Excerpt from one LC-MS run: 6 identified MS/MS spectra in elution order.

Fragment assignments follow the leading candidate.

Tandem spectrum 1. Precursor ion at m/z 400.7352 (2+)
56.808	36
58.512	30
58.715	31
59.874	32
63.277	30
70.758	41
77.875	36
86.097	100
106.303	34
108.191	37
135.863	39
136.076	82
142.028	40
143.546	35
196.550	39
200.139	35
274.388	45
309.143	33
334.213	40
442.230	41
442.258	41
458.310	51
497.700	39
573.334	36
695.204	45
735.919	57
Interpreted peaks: 458.310 [y4], 573.334 [y5], 442.230 [b4], 200.139 [a2], 86.097 [immonium L/I]
Hits:
* NLDVIAR (98%)
Observed mass: 799.456 Da
Residues the ladder does not order: N1-L2, I5-R7

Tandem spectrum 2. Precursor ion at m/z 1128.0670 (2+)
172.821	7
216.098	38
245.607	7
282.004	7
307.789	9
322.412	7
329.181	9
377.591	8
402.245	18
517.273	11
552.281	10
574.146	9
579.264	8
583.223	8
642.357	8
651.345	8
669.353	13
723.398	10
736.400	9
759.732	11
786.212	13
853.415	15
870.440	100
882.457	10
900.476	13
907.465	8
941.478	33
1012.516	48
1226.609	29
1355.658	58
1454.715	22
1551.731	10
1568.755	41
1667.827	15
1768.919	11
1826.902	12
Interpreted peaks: 402.245 [y3], 517.273 [y4], 870.440 [y7], 941.478 [y8], 1012.516 [y9], 1226.609 [y11], 1355.658 [y12], 1454.715 [y13], 1568.755 [y14], 1667.827 [y15], 216.098 [b2], 329.181 [b3], 900.476 [b9], 853.415 [y7-NH3], 1551.731 [y14-NH3], 669.353 [b7-H2O], 882.457 [b9-H2O]
Hits:
* SQLTGTVNVEVDAAPQQDLNR (99%)
Observed mass: 2254.119 Da
Residues the ladder does not order: S1-Q2, T4-T6, V11-D12, P15-Q17, L19-R21

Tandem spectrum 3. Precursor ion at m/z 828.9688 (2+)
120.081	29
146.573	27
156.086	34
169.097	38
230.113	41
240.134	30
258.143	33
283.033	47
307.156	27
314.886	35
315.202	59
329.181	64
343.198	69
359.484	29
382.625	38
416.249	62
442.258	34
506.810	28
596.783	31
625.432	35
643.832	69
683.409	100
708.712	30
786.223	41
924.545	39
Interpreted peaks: 315.202 [y3], 416.249 [y4], 683.409 [y7], 924.545 [y10], 258.143 [b3], 329.181 [b4], 442.258 [b5], 169.097 [b2-H2O], 240.134 [b3-H2O], 230.113 [SAA internal], 343.198 [SAAL internal]
Hits:
* VSAALYQAAVPAVTPAK (90%)
Observed mass: 1655.923 Da
Residues the ladder does not order: V1-A3, Y6-Q7, A8-V10, P11-V13, P15-K17

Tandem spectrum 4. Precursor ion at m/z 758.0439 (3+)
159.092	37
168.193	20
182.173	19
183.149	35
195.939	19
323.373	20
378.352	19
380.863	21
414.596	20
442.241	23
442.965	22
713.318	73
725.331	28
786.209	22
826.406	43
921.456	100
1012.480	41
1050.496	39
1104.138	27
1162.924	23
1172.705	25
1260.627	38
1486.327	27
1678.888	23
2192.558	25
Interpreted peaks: 725.331 [y6], 921.456 [y8], 1050.496 [y9], 1260.627 [y11], 713.318 [b7], 826.406 [b8], 1012.480 [b9], 159.092 [immonium W]
Hits:
* DRTGPADIWPLEPVSGGWYR (90%)
Observed mass: 2271.110 Da
Residues the ladder does not order: D1-D7, P10-L11, P13-V14, S15-R20

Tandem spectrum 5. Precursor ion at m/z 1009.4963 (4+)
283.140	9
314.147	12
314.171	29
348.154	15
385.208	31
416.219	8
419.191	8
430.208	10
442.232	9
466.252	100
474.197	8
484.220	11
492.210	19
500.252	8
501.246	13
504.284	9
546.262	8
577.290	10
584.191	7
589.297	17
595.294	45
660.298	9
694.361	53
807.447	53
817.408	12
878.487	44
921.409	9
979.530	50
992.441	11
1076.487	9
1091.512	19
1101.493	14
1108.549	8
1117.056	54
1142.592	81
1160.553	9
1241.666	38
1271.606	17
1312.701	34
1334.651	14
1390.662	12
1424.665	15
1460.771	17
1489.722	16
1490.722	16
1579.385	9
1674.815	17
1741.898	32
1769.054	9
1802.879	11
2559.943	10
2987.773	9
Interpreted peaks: 466.252 [y4], 595.294 [y5], 694.361 [y6], 807.447 [y7], 878.487 [y8], 979.530 [y9], 1142.592 [y10], 1241.666 [y11], 1312.701 [y12], 1741.898 [y16], 1117.056 [y21++], 314.171 [b3], 385.208 [b4], 589.297 [b6], 817.408 [b8], 1390.662 [b13], 1489.722 [b14], 1674.815 [b16], 1802.879 [b17], 577.290 [y5-H2O], 1108.549 [y21-NH3++], 283.140 [PAN internal], 314.147 [NAQ internal], 348.154 [EAF internal], 430.208 [DKW internal], 492.210 [PYSGS internal], 501.246 [PANFA internal], 1490.722 [b14 isotope]
Hits:
* ALEAFGLDSDKWGVNAQPYSGSPANFAVYTAIVEPHGR (90%)
Observed mass: 4033.956 Da
Residues the ladder does not order: A1-E3, F5-G6, L7-D8, S9-G13, N15-A16, P18-S22, P23-F26, P35-R38

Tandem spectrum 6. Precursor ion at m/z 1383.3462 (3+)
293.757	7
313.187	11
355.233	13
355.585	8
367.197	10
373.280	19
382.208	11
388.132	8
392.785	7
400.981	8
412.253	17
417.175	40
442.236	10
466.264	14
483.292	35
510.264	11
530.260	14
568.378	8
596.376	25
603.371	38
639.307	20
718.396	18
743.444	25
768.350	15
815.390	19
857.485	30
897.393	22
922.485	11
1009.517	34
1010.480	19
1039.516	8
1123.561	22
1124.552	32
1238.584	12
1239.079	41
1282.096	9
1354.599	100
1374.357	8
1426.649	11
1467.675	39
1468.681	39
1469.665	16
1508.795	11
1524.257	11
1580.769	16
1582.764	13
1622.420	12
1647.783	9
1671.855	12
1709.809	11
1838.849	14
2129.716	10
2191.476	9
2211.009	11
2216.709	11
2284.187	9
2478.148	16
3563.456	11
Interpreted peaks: 373.280 [y3], 603.371 [y5], 718.396 [y6], 922.485 [y8], 1009.517 [y9], 1124.552 [y10], 1354.599 [y12], 1467.675 [y13], 1580.769 [y14], 1709.809 [y15], 1838.849 [y16], 1239.079 [y22++], 412.253 [b4], 483.292 [b5], 596.376 [b6], 743.444 [b7], 857.485 [b8], 466.264 [b5-NH3], 568.378 [a6], 313.187 [LQA internal], 382.208 [PGLN internal], 388.132 [EEE internal], 417.175 [PFGD internal], 510.264 [PGLNQ internal], 530.260 [PSTPF internal], 639.307 [PGLNQE internal], 1468.681 [y13 isotope]
Hits:
* AVLQAIFNPSTPFGDIPGLNQEEELIDDDSGFDTELLK (90%)
Observed mass: 4147.017 Da
Residues the ladder does not order: A1-Q4, P9-I16, P17-E22, G31-F32, T34-E35, L36-K38

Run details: The sample under study is from Sparus aurata. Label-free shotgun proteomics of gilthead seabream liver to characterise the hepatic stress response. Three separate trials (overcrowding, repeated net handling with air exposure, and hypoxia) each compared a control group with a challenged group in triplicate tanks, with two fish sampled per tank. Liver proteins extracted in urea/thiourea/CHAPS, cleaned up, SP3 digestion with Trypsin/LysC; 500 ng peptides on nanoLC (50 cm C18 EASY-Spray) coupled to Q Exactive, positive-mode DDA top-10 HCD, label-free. Cleavage enzyme: trypsin. Mass spectrometer: Q Exactive.